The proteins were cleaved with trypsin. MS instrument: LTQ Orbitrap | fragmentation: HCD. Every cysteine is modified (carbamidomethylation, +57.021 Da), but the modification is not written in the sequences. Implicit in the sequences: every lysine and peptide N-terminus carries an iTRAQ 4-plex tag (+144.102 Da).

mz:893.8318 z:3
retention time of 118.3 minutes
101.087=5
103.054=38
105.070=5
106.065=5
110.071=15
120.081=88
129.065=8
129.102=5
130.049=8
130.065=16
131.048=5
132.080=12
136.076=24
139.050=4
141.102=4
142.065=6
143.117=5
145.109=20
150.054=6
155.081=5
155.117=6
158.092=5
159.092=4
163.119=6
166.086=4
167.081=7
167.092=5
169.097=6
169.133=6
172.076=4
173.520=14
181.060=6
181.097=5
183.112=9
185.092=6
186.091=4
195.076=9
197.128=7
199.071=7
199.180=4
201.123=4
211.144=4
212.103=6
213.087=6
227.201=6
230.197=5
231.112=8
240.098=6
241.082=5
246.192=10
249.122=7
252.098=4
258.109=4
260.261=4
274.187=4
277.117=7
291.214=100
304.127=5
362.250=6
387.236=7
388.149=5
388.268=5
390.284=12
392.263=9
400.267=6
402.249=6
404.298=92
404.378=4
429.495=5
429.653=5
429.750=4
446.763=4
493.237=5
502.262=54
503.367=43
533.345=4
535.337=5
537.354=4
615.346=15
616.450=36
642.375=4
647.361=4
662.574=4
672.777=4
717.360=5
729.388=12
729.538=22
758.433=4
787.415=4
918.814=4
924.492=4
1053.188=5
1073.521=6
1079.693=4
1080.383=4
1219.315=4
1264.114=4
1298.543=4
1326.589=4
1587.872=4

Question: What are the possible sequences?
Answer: ELDINTDGAVNFQEFLILVIK (confidence 99%)

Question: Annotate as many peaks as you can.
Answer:
120.08	imm. F
129.07	internal-GA
145.11	cleaved tag
240.10	internal-QE-H2O
249.12	internal-EF-CO
258.11	internal-QE
274.19	y1-NH3
277.12	internal-EF
291.21	y1
387.24	b2
404.30	y2
502.26	b3
503.37	y3
615.35	b4
616.45	y4
729.39	b5
729.54	y5
1073.52	b9

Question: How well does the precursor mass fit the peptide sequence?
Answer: The m/z calculates to 893.8331, so the error is -1.4 ppm.

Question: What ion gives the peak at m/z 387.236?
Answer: The peak at m/z 387.236 belongs to b2, i.e. the first 2 residues (EL), charge 1+.